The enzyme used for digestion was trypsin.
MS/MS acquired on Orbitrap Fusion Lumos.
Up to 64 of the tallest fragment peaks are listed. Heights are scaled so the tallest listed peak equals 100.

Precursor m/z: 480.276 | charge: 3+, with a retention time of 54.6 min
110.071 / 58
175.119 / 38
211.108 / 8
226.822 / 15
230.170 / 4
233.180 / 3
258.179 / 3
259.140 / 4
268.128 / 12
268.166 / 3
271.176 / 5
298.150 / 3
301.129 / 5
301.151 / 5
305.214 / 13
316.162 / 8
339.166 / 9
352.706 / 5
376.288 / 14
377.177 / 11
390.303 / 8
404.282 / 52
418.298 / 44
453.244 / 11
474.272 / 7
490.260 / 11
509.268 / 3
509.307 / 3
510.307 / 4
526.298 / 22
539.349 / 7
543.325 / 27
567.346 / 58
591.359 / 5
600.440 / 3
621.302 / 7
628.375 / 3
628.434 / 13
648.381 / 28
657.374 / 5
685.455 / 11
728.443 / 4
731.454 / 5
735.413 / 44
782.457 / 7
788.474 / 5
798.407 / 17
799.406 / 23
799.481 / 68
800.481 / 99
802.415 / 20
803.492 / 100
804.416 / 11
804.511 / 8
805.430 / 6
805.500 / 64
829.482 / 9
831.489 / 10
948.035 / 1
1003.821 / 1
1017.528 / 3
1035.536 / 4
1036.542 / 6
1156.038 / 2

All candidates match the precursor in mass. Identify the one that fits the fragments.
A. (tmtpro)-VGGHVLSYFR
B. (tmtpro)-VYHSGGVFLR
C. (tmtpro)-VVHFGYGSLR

Option B.

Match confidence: near certain
Ion assignments: immonium H at 110.071, y1+ at 175.119, y2-NH3+ at 271.176, internal-SGGV at 301.151, whole tag at 305.214, b3++ at 352.706, a1+ at 376.288, b1+ at 404.282, b6++ at 453.244, parent-H2O+++ at 474.272, y9-H2O++ at 509.268, a2+ at 539.349, b2+ at 567.346, y5+ at 591.359, y6+ at 648.381, y7+ at 735.413, y9-H2O+ at 1017.528, y9+ at 1035.536